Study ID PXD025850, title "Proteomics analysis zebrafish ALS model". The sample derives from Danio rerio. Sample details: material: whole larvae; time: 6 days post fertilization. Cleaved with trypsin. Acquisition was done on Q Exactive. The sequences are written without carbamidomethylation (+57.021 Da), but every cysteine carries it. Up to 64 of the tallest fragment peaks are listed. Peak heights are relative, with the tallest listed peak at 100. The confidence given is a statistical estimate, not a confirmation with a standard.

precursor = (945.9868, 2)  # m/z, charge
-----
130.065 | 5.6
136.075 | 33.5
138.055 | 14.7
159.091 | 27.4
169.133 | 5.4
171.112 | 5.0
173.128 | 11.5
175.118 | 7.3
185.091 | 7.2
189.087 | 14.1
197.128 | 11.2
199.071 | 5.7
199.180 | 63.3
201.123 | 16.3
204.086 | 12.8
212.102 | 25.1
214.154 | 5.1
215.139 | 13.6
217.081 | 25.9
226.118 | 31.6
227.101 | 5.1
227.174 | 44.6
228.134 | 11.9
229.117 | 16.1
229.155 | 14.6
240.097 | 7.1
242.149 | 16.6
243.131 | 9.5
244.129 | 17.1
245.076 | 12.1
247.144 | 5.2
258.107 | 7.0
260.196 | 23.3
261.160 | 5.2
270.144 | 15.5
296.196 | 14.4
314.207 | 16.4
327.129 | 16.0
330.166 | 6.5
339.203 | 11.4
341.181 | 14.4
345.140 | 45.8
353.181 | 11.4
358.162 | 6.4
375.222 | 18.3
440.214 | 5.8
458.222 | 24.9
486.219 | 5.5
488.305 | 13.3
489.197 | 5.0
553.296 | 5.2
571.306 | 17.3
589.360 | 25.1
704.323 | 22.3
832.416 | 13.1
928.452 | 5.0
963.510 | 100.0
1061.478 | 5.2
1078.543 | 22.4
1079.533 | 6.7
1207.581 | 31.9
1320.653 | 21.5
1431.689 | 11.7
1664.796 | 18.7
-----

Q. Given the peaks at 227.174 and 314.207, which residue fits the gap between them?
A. Between the peaks lies a gap of 87.033, matching serine (S), for which the residue mass is 87.032.

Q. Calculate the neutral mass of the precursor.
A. Evaluating 2 × (m/z − 1.00728) gives 1889.959 Da.

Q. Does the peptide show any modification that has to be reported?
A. None.

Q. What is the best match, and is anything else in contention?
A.
1) LLSEQLEDPNYTLDKL - near certain

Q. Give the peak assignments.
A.
260.196,y2
375.222,y3
488.305,y4
963.510,y8
1078.543,y9
1207.581,y10
1320.653,y11
1664.796,y14
227.174,b2
314.207,b3
571.306,b5
928.452,b8
1431.689,y12-NH3
296.196,b3-H2O
553.296,b5-H2O
199.180,a2
173.128,int LS-CO
189.087,int SE-CO
197.128,int TL-H2O
199.071,int SE-H2O
201.123,int LS
212.102,int PN
214.154,int QL-CO
215.139,int TL
217.081,int SE
229.117,int LD
240.097,int EQ-H2O
242.149,int QL
243.131,int LE
244.129,int DK
245.076,int ED
258.107,int EQ
327.129,int DPN
330.166,int LSE
345.140,int SEQ
358.162,int LED
458.222,int LSEQ
486.219,int QLED
704.323,int PNYTLD
136.075,imm Y

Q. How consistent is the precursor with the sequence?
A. Error in ppm: -1.7 (calculated m/z 945.9884).